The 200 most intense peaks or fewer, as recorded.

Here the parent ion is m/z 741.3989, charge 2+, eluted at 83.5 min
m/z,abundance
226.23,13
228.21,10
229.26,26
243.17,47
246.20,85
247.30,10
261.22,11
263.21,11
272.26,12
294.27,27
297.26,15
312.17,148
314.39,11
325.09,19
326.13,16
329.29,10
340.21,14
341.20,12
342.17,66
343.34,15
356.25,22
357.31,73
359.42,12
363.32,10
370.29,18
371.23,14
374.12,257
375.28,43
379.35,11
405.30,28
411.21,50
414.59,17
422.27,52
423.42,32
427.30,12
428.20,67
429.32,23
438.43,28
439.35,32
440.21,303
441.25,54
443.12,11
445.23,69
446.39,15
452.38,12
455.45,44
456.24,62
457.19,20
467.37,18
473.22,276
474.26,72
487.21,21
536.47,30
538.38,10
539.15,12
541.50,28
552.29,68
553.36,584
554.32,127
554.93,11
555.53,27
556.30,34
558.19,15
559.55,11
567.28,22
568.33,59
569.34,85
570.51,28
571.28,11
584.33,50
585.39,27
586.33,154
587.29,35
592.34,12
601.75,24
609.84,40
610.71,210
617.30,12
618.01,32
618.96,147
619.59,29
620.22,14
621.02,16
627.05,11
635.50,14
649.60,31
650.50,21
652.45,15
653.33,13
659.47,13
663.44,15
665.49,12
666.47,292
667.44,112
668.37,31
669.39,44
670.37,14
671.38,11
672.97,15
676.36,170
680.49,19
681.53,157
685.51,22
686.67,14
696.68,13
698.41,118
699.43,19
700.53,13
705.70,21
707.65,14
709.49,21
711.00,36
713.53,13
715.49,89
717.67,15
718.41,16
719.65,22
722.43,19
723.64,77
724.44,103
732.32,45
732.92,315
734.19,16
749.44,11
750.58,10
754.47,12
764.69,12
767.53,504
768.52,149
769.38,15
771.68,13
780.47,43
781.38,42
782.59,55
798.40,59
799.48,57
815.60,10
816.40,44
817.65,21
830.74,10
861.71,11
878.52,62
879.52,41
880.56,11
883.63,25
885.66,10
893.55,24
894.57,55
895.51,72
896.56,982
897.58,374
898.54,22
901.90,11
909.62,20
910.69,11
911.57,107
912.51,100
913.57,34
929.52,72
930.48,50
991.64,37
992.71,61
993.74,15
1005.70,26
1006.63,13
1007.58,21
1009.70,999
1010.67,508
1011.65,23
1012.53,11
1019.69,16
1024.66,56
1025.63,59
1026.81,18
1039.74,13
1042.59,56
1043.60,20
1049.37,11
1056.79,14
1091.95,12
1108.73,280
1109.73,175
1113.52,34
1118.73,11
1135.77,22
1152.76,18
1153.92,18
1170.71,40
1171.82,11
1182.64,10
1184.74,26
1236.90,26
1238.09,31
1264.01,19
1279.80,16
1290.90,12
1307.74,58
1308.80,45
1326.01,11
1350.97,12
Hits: {"MNQVIETILQHR": "confident"}
Elemental formula: C63H108N20O19S
Theoretical neutral mass: 1480.7820 Da
Matched intensity: 67%
Bonds covered: 11 of 11
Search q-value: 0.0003
Protein: FMN reductase (NADPH) (HNR31_002084, A0A7V9Z782)
Position in protein: 1-12
Organism: Thermaerobacillus caldiproteolyticus
Measured neutral mass: 1480.783 Da
Explained peaks: {"312.17": "y2", "440.21": "y3", "553.36": "y4", "666.47": "y5", "767.53": "y6", "896.56": "y7", "1009.70": "y8", "1108.73": "y9", "618.96": "y10++", "676.36": "y11++", "246.20": "b2", "374.12": "b3", "473.22": "b4", "586.33": "b5", "715.49": "b6", "816.40": "b7", "929.52": "b8", "1042.59": "b9", "1170.71": "b10", "1307.74": "b11", "422.27": "y3-H2O", "878.52": "y7-H2O", "991.64": "y8-H2O", "356.25": "b3-H2O", "456.24": "b4-NH3", "568.33": "b5-H2O", "569.34": "b5-NH3", "698.41": "b6-NH3", "798.40": "b7-H2O", "911.57": "b8-H2O", "1024.66": "b9-H2O", "1025.63": "b9-NH3", "445.23": "a4", "375.28": "b3 isotope", "441.25": "y3 isotope", "457.19": "b4-NH3 isotope", "474.26": "b4 isotope", "554.32": "y4 isotope", "570.51": "b5-NH3 isotope", "587.29": "b5 isotope", "667.44": "y5 isotope", "699.43": "b6-NH3 isotope", "768.52": "y6 isotope", "897.58": "y7 isotope", "930.48": "b8 isotope", "1010.67": "y8 isotope", "1026.81": "b9-NH3 isotope", "1043.60": "b9 isotope", "1109.73": "y9 isotope", "1171.82": "b10 isotope", "1308.80": "b11 isotope"}

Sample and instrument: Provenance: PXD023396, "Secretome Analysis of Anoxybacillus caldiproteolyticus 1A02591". The sample analysed here came from Thermaerobacillus caldiproteolyticus. Secreted proteases of a thermophilic deep-sea hydrothermal vent bacterium were surveyed to understand its role in organic nitrogen degradation. The strain was grown in casein medium and the culture supernatant proteome was analysed in a single run. Sample conditions: strain: 1A02591; material: culture supernatant (secretome); medium: casein medium (0.3% casein, 0.2% yeast extract, artificial seawater, pH 7.5); time: 12 h growth at 55°C; extract: TCA/acetone precipitated proteins, trypsin digest; genome: JAEILW000000000. Enzyme: trypsin. Tandem mass spectra were obtained on LTQ Orbitrap Elite by means of CID fragmentation. The fragment scans are low resolution (about ±0.5 m/z).